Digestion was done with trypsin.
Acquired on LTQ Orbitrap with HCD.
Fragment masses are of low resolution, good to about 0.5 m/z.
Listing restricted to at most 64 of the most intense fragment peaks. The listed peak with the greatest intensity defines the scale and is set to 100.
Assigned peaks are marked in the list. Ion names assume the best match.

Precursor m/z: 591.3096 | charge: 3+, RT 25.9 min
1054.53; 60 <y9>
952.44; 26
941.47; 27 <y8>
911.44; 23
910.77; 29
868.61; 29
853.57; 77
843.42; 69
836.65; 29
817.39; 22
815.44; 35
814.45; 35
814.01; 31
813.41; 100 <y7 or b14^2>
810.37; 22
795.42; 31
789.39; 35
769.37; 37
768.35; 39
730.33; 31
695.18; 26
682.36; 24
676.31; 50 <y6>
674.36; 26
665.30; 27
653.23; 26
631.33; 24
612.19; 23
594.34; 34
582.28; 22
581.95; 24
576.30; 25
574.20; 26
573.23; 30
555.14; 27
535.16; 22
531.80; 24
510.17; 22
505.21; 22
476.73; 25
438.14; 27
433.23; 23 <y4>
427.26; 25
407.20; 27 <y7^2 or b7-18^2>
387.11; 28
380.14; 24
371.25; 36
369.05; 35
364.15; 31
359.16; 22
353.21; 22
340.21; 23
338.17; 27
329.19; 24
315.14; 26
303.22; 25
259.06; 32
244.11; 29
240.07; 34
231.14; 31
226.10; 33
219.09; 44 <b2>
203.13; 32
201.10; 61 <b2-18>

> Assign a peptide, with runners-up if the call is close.
FAEEQLLKHGWTQGK
Match confidence: near certain, 99%

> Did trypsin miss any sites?
1 altogether: after K8.